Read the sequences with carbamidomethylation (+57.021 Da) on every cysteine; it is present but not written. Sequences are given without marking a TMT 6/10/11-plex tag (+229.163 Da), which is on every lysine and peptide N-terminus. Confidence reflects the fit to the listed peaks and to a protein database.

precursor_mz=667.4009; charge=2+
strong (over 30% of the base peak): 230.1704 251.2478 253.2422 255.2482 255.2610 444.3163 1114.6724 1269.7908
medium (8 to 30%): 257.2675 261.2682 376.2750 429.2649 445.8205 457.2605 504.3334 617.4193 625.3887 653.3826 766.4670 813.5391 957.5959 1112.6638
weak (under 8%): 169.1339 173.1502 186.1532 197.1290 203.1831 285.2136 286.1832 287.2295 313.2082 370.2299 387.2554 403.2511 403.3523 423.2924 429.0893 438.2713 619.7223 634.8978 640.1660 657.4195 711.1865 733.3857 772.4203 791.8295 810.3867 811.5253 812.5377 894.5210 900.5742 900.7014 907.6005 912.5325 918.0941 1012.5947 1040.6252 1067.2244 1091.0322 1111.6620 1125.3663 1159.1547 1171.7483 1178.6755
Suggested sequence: M[+15.9949]GSPVLQK [0.90]
Formula: C53[13C]8H106N12[15N]2O16S; Error: +2.4 ppm; Matched intensity: 23%; Protein match: phosphoenolpyruvate carboxykinase (GTP) (A0A3Q2FEZ2); Position in protein: 184-191; Measured neutral mass: 1332.787 Da; Order not fixed by the main ion series: P4-V5
Ion assignments:
230.1704  whole tag
370.2299  b(2)-CH4SO
376.2750  y(1)
457.2605  b(3)-CH4SO
504.3334  y(2)
617.4193  y(3)
653.3826  b(5)-CH4SO
766.4670  b(6)-CH4SO
813.5391  y(5)
894.5210  b(7)-CH4SO
900.5742  y(6)
957.5959  y(7)

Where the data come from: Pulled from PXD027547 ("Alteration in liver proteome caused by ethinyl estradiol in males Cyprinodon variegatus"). Source species: Cyprinodon variegatus. Conditions of this sample: run type: fraction series; material: liver; sex: male; TMT mix: 5 ethinyl estradiol 100 ng/L pools and 5 solvent control (DMSO) pools; time: 7 days exposure. Proteolysis: trypsin. Acquisition instrument: LTQ Orbitrap Elite.